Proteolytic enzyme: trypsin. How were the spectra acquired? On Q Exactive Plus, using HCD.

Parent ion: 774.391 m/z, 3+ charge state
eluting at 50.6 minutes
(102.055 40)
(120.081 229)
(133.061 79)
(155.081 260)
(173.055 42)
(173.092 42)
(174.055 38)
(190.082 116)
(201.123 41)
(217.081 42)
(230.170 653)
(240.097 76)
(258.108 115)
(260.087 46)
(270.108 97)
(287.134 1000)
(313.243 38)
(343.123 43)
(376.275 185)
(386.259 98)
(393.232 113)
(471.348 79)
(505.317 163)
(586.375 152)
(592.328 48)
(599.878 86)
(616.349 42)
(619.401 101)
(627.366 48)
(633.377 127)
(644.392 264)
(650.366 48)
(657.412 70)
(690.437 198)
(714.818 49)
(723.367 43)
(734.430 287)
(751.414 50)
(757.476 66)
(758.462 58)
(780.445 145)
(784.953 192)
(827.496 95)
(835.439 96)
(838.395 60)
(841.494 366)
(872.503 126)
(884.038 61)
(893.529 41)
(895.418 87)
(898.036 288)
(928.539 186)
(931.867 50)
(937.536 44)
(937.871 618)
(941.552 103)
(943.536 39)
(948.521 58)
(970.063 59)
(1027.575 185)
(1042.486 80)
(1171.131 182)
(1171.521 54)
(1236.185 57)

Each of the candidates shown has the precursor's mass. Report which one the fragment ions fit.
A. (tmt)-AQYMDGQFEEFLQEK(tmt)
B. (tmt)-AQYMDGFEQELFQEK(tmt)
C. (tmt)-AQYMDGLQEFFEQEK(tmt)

B ((tmt)-AQYMDGFEQELFQEK(tmt)). Match counts for b and y ions: 8 for A, 11 for B and 7 for C.

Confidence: 99%
Peak assignments: 102.055 imm E; 120.081 imm F; 230.170 tag ion; 376.275 y1; 505.317 y2; 592.328 b3; 616.349 y3-17; 633.377 y3; 723.367 b4; 780.445 y4; 838.395 b5; 893.529 y5; 895.418 b6; 1042.486 b7; 1171.521 b8